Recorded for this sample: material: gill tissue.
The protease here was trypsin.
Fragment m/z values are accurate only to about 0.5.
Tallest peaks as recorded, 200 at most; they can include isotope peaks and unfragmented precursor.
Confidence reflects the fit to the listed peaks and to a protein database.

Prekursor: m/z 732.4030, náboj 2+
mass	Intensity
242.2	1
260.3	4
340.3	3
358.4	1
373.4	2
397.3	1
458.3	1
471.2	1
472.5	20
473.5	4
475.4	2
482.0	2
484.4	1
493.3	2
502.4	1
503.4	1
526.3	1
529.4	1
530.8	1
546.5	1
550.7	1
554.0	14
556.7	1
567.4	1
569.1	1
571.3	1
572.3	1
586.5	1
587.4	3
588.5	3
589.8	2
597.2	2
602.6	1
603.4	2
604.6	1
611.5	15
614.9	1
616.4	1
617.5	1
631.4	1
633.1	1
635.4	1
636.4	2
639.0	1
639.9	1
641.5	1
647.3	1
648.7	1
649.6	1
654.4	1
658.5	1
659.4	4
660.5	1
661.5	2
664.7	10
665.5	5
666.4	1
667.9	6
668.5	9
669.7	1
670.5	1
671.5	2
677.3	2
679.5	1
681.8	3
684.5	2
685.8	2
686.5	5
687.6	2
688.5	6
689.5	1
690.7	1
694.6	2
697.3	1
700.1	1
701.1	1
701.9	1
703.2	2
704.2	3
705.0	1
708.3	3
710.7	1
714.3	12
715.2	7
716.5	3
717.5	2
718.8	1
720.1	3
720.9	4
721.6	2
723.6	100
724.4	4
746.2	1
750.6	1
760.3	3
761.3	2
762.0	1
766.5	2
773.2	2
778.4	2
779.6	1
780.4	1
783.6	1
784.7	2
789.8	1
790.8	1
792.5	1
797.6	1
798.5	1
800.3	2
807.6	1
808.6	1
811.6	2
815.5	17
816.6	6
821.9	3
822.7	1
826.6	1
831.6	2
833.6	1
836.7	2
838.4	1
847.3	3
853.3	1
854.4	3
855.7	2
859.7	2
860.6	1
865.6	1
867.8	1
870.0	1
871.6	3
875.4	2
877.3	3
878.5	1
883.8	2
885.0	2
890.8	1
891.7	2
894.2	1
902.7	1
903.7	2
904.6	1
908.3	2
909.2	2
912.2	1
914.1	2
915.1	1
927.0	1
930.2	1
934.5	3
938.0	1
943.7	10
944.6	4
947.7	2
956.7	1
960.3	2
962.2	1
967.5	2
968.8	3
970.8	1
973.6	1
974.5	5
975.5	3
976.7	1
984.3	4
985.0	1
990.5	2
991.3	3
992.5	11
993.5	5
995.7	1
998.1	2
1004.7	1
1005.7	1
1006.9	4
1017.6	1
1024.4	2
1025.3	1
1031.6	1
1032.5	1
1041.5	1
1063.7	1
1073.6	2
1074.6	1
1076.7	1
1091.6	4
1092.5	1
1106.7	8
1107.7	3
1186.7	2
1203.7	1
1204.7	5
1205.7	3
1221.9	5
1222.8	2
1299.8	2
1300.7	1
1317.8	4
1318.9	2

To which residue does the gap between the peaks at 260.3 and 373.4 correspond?
The difference is 113.1, which corresponds to leucine or isoleucine (L/I), residue mass 113.1.

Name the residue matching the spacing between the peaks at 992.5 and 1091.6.
A gap of 99.1 fits valine (V), residue mass 99.1.

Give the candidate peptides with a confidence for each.
EIDYKEVDVLLK
Match confidence: 0.99

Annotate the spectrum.
260.3 y2 | 340.3 b3-H2O | 373.4 y3 | 472.5 y4 | 473.5 y4 M+1 | 554.0 y9++ | 587.4 y5 | 611.5 y10++ | 668.5 y6-H2O | 669.7 y6-H2O M+1 | 686.5 y6 | 687.6 y6 M+1 | 723.6 precursor-H2O++ | 815.5 y7 | 816.6 y7 M+1 | 943.7 y8 | 944.6 y8 M+1 | 974.5 b8-H2O | 992.5 b8 | 993.5 b8 M+1 | 1091.6 b9 | 1092.5 b9 M+1 | 1106.7 y9 | 1107.7 y9 M+1 | 1186.7 b10-H2O | 1221.9 y10 | 1222.8 y10 M+1 | 1299.8 b11-H2O

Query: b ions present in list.
b8 and b9.

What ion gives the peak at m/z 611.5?
m/z 611.5 = y10++; the last 10 residues (DYKEVDVLLK), charge 2+.